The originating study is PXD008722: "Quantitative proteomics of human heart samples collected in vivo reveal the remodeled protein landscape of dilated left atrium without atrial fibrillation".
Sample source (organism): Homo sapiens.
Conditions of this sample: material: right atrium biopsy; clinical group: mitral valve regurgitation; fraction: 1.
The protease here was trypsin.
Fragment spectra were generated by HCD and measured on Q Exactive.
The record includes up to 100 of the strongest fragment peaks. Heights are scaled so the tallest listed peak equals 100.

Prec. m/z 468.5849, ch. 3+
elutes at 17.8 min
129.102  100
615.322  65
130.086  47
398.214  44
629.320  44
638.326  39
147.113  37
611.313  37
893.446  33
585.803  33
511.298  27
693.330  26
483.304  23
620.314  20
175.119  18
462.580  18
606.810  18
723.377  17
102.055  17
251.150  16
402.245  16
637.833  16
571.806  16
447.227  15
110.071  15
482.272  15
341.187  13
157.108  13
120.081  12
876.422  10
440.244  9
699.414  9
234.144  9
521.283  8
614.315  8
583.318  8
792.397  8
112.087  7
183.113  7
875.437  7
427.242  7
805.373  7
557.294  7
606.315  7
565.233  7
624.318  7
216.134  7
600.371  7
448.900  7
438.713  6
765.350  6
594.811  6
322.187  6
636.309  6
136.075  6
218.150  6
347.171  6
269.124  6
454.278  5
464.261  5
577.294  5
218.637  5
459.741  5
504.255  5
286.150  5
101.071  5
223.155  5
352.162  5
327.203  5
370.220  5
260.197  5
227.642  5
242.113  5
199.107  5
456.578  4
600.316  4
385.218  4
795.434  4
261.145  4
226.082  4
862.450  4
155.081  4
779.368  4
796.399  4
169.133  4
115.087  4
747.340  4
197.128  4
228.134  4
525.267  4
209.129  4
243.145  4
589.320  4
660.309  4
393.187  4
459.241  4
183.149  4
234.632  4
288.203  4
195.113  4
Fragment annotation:
* 147.113 = y1+ +K
* 234.144 = y2+ +S
* 525.267 = y5+ +FSG
* 796.399 = y7+ +DR
* 893.446 = y8+ +P
* 447.227 = y8++
* 624.318 = y12++
* 398.214 = b4+
* 511.298 = b5+ +I
* 723.377 = b7+ +PD
* 440.244 = b8++ +R
* 557.294 = b10++ +FS
* 585.803 = b11++ +G
* 629.320 = b12++ +S
* 129.102 = y1-H2O+
* 130.086 = y1-NH3+
* 216.134 = y2-H2O+
* 779.368 = y7-NH3+
* 875.437 = y8-H2O+
* 876.422 = y8-NH3+
* 438.713 = y8-NH3++
* 615.322 = y12-H2O++
* 862.450 = b8-NH3+
* 577.294 = b11-NH3++
* 620.314 = b12-H2O++
* 370.220 = a4+
* 483.304 = a5+
* 462.580 = parent-H2O+++
* 242.113 = internal PSG
* 482.272 = internal IPDR
* 660.309 = internal PDRFSG
* 112.087 = immonium R-NH3
* 120.081 = immonium F
Possible sequences:
  RPSGIPDRFSGSK, 99%
Elemental formula: C60H98N20O19
Calculated monoisotopic mass: 1402.7317 Da
Intensity explained: 55%
Protein: Immunoglobulin lambda variable 1-51 (IGLV1-51, P01701)
Taxon: Homo sapiens
Neutral mass: 1402.733 Da